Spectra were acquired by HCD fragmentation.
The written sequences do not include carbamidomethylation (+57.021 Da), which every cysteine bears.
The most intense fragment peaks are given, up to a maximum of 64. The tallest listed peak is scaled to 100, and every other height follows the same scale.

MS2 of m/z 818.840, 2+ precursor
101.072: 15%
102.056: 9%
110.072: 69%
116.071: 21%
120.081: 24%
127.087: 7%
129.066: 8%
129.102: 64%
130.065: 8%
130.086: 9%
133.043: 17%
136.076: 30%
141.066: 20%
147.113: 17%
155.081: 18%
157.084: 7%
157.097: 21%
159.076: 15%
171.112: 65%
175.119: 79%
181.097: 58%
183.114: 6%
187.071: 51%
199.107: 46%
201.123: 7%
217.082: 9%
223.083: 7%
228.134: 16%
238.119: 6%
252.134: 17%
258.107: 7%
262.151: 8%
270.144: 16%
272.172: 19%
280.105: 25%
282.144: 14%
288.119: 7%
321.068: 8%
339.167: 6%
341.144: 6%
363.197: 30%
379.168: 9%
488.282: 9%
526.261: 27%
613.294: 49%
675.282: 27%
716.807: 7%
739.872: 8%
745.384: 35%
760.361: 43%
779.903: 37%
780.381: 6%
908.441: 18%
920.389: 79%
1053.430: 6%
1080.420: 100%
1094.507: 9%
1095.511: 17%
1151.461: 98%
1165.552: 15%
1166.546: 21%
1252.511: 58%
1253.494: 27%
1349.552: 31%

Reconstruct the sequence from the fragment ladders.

Neutral mass 1635.665 Da (precursor m/z 818.840, 2+).

y ladder, starting at 19.018 for water plus a proton, read from the C-terminus:
y1 175.119: +156.101 = R
y2 262.151: +87.032 = S
y3 363.197: +101.046 = T
y4 526.261: +163.064 = Y
y5 613.294: +87.033 = S
y6 760.361: +147.067 = F
y7 920.389: +160.028 = C(+57.02)
y8 1080.420: +160.031 = C(+57.02)
y9 1151.461: +71.041 = A
y10 1252.511: +101.050 = T
y11 1349.552: +97.041 = P
The last y ion falls 287.12 short of MH+, which corresponds to tentatively T + W, order unknown

Stepping through the b ions from the N-terminus, beginning from a proton (1.007):
b? 187.071: +186.064 = tentatively W, or A + D, or E + G, order unknown
b? 288.119: +101.048 = T

These steps get as far as {186.064}TPTACCFSYTSR, leaving the gaps open.

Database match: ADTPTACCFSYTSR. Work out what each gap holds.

The gap of 186.064 is AD, calculated 186.064.
Whole peptide: calculated 1635.666 Da, measured 1635.665.

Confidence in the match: 0.99
Peak assignments:
mz,ion
120.081,F immonium
133.043,C(cam) immonium
136.076,Y immonium
159.076,a2
171.112,int(TP-CO)
175.119,y1
181.097,int(TP-H2O)
187.071,b2
199.107,int(TP)
217.082,int(DT)
252.134,int(PTA-H2O)
262.151,y2
270.144,int(PTA)
288.119,b3
321.068,int(CC)
363.197,y3
526.261,y4
613.294,y5
675.282,y11 2+
716.807,y12-H2O 2+
760.361,y6
920.389,y7
1080.420,y8
1151.461,y9
1252.511,y10
1349.552,y11